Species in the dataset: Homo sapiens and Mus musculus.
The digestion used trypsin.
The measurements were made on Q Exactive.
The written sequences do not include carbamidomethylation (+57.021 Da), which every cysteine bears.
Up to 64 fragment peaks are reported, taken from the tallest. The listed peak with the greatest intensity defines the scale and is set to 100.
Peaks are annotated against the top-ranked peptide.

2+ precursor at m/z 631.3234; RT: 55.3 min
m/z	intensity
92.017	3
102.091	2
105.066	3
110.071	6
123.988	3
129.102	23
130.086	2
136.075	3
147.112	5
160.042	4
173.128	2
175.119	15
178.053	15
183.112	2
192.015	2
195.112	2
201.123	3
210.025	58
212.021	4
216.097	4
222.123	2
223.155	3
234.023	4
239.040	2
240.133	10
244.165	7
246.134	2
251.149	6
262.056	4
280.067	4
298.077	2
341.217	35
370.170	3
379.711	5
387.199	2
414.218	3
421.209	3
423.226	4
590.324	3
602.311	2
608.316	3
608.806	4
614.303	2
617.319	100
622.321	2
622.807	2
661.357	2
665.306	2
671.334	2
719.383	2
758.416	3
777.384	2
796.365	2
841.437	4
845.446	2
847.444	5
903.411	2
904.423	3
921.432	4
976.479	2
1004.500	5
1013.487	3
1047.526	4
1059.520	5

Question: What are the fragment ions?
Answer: y1 +K at 147.112, y2 +P at 244.165, y3 +P at 341.217, y6 +NTD at 671.334, y8 +GI at 841.437, y9 +Y at 1004.500, b3 +EKY at 421.209, b8 at 921.432, y1-18 at 129.102, y1-17 at 130.086, b2-18 at 240.133, b8-18 at 903.411, parent-18^2 at 622.321, parent-17^2 at 622.807, immonium Y at 136.075

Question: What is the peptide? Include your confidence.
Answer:
#1 EKYGINTDPPK (prob. 99%)